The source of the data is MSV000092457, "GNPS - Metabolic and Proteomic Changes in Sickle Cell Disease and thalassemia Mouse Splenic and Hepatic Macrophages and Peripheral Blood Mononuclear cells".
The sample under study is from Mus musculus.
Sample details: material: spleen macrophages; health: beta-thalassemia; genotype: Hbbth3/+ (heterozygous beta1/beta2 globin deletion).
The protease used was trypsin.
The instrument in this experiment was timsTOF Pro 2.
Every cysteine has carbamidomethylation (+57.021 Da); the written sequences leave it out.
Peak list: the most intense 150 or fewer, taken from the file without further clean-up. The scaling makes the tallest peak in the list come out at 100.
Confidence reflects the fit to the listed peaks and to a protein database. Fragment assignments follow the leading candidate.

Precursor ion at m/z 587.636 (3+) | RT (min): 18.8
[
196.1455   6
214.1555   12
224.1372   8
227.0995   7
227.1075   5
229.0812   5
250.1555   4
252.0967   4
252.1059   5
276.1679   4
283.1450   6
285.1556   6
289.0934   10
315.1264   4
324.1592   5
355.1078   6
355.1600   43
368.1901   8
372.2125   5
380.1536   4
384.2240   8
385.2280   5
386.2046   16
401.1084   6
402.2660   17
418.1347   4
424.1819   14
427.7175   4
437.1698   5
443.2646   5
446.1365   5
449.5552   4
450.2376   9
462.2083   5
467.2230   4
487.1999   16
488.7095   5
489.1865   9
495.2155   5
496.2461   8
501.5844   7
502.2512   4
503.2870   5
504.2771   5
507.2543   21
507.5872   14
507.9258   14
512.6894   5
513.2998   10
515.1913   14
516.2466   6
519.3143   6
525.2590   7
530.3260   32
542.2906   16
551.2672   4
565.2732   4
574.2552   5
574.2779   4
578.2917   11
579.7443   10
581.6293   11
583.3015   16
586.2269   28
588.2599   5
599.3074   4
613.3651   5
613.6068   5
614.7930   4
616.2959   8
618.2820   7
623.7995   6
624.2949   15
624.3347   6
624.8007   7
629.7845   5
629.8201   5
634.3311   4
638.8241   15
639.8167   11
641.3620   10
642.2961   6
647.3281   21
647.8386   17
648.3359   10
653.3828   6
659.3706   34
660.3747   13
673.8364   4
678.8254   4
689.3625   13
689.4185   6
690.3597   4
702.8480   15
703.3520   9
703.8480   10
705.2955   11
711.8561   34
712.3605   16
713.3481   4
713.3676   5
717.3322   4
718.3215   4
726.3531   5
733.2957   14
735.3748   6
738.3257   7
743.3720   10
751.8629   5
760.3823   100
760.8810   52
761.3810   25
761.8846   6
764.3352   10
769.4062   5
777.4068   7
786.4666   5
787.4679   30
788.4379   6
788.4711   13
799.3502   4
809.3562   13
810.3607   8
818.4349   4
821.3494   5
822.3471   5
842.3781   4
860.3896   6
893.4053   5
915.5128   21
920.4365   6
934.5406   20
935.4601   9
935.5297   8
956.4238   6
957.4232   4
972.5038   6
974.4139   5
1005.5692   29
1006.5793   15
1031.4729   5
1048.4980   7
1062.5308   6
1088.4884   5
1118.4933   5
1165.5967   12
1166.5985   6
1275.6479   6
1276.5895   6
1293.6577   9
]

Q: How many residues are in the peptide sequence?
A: It has 15 residues.

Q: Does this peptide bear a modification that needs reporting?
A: No, none.

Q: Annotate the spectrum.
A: y4 at 402.2660, y5 at 530.3260, y6 at 659.3706, y7 at 787.4679, y8 at 934.5406, y9 at 1005.5692, y9(2+) at 503.2870, y10 at 1165.5967, y10(2+) at 583.3015, y11 at 1293.6577, y11(2+) at 647.3281, y12(2+) at 711.8561, y13(2+) at 760.3823, y13(3+) at 507.2543, b10(2+) at 616.2959, y5-NH3 at 513.2998, y6-H2O at 641.3620, y11-H2O at 1275.6479, y11-NH3(2+) at 638.8241, y12-H2O(2+) at 702.8480, y13-NH3(2+) at 751.8629, b2-H2O at 224.1372, b4-H2O at 450.2376, b5-H2O at 578.2917, b6-H2O at 738.3257, b7-H2O at 809.3562, b8-H2O at 956.4238, a2 at 214.1555, precursor-H2O(3+) at 581.6293, internal FK at 276.1679, internal QGV at 285.1556, internal QC at 289.0934, internal EQG at 315.1264, internal PEQ at 355.1600, internal KEQ-H2O at 368.1901, internal QGVV at 384.2240, internal KEQ at 386.2046, internal EQC at 418.1347, internal PEQC at 515.1913, internal PEQCA at 586.2269, internal PEQCAF at 733.2957, y13(3+) M+1 at 507.5872, y13(3+) M+2 at 507.9258, y6 M+1 at 660.3747, y12-H2O(2+) M+1 at 703.3520, y12-H2O(2+) M+2 at 703.8480, y12(2+) M+1 at 712.3605, y13(2+) M+1 at 760.8810, y13(2+) M+2 at 761.3810, y13(2+) M+3 at 761.8846, y7 M+1 at 788.4711, b7-H2O M+1 at 810.3607, b8-H2O M+1 at 957.4232, y9 M+1 at 1006.5793, y10 M+1 at 1166.5985

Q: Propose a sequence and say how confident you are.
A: QLPEQCAFKEQGVVK
Conf.: confident